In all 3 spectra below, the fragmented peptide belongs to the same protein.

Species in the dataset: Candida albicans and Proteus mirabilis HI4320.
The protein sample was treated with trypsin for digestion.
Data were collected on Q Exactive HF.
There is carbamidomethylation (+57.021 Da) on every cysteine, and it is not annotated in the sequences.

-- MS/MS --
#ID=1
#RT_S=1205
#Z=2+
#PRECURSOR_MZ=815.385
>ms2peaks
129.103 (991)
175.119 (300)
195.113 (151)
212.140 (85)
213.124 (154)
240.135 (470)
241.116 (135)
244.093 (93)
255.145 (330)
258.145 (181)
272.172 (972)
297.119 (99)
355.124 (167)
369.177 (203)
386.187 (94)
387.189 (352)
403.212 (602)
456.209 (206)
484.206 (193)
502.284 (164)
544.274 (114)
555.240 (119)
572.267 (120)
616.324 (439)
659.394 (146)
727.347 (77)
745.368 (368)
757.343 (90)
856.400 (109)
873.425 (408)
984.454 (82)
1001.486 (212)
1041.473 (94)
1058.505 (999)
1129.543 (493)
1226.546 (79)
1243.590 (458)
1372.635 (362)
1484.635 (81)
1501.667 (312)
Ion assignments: {"175.119": "y1 +R", "272.172": "y2 +P", "403.212": "y3 +M", "502.284": "y4 +V", "616.324": "y5 +N", "745.368": "y6 +E", "873.425": "y7 +Q", "1001.486": "y8 +Q", "1058.505": "y9 +G", "1129.543": "y10 +A", "1243.590": "y11 +N", "1372.635": "y12 +E", "1501.667": "y13 +E", "258.145": "b2 +KE", "387.189": "b3 +E", "572.267": "b5 +NA", "757.343": "b7 +GQ", "255.145": "y2-NH3", "386.187": "y3-NH3", "856.400": "y7-NH3", "984.454": "y8-NH3", "1041.473": "y9-NH3", "1226.546": "y11-NH3", "1484.635": "y13-NH3", "240.135": "b2-H2O", "241.116": "b2-NH3", "369.177": "b3-H2O", "484.206": "b4-NH3", "555.240": "b5-NH3", "544.274": "a5", "244.093": "internal EN"}
First choice: KEENAGQQENVMPR 99%

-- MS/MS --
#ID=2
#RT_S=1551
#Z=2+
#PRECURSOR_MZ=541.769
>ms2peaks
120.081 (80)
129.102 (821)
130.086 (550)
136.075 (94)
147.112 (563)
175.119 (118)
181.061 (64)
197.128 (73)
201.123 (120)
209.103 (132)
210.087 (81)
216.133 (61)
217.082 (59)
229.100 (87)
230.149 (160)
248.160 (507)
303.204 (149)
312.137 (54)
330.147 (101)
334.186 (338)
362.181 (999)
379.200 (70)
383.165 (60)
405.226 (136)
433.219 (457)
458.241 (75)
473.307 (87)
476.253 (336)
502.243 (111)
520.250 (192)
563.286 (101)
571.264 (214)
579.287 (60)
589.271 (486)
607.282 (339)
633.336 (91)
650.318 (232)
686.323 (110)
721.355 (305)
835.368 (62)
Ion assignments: {"147.112": "y1 +K", "248.160": "y2 +T", "379.200": "y3 +M", "476.253": "y4 +P", "563.286": "y5 +S", "650.318": "y6 +S", "721.355": "y7 +A", "362.181": "b3 +[Gln->pyro-Glu]-QLH", "433.219": "b4 +A", "520.250": "b5 +S", "607.282": "b6 +S", "835.368": "b8 +PM", "129.102": "y1-H2O", "130.086": "y1-NH3", "230.149": "y2-H2O", "458.241": "y4-H2O", "502.243": "b5-H2O", "589.271": "b6-H2O", "686.323": "b7-H2O", "197.128": "a2", "334.186": "a3", "405.226": "a4", "579.287": "a6", "209.103": "internal HA", "229.100": "internal PM", "312.137": "internal PMT-H2O", "330.147": "internal PMT", "383.165": "internal HASS"}
First choice: [Gln->pyro-Glu]-QLHASSPMTK 99%

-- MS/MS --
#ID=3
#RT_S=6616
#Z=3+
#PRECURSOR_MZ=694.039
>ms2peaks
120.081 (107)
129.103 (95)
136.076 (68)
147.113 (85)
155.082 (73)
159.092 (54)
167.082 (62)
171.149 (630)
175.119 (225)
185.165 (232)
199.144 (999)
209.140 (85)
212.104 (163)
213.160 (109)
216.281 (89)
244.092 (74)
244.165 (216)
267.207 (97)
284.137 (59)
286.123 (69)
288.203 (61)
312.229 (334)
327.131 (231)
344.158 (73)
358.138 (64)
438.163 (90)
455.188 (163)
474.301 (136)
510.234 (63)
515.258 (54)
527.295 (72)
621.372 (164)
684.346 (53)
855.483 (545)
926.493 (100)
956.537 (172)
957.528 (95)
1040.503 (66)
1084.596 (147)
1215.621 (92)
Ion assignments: {"175.119": "y1 +R", "288.203": "y2 +I", "474.301": "y4 +SV", "621.372": "y5 +F", "855.483": "y7 +PH", "956.537": "y8 +T", "1084.596": "y9 +Q", "1215.621": "y10 +M", "199.144": "b2 +VV", "312.229": "b3 +I", "171.149": "a2", "185.165": "internal VI-CO", "212.104": "internal PN", "213.160": "internal VI", "244.092": "internal DQ", "327.131": "internal PND", "358.138": "internal NDQ", "455.188": "internal PNDQ", "120.081": "imm F"}
First choice: VVIVPNDQMQTPHFSVIR 99%

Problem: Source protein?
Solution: Ribonuclease E (rne, B4ETC0, Proteus mirabilis).

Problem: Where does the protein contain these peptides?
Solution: VVIVPNDQMQTPHFSVIR (471-488), KEENAGQQENVMPR (800-813), QLHASSPMTK (1112-1121).

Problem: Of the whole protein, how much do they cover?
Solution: In residues: 42 of 1173, or 4%.